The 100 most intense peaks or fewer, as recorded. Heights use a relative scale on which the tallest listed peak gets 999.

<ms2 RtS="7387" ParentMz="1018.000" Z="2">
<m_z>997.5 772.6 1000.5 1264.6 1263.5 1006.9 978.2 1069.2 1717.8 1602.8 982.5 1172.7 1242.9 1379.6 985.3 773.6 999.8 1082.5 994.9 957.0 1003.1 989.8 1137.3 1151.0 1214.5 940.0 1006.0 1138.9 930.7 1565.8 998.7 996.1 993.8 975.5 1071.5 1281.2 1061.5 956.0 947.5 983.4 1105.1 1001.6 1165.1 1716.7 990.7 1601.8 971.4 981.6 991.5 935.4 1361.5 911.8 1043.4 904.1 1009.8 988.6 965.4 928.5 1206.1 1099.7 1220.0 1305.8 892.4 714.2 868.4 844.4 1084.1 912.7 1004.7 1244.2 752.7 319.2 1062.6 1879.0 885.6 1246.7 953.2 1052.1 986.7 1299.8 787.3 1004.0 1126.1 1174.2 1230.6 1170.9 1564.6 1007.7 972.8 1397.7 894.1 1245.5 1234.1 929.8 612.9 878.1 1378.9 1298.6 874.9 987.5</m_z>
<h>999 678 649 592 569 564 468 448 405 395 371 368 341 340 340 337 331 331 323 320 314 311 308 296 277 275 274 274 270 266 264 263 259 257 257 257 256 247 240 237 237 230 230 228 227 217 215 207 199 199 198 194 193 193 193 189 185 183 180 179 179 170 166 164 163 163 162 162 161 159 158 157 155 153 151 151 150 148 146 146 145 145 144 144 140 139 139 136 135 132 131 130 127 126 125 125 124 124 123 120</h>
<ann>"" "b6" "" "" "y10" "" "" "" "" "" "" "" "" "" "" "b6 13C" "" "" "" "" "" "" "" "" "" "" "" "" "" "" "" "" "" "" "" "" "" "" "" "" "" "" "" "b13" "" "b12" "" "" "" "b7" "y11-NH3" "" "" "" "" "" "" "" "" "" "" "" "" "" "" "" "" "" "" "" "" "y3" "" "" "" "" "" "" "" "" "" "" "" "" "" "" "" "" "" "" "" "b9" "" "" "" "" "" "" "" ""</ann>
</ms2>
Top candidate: (+229.16)-LGSAVDYYFIQDDGSR
Certainty: fairly confident
PTMs: a TMT 6/10/11-plex tag on the N-terminus
Formula: C88[13C]4H136N21[15N]O30
Monoisotopic mass: 2033.9897 Da
Matched intensity: 11%
Bond coverage: 5 of 15
Protein: DNA polymerase epsilon catalytic subunit A (POLE, Q07864)
Residues: 78-93
Organism: Homo sapiens
Neutral mass: 2033.985 Da
Stretches of unproven order: L1-D6, Y8-F9, I10-D12, G14-R16

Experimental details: The biological material was derived from Homo sapiens. Cleaved with trypsin. Instrument: Orbitrap Fusion Lumos (fragmentation by CID). MS2 resolution: low (0.5 m/z tolerance).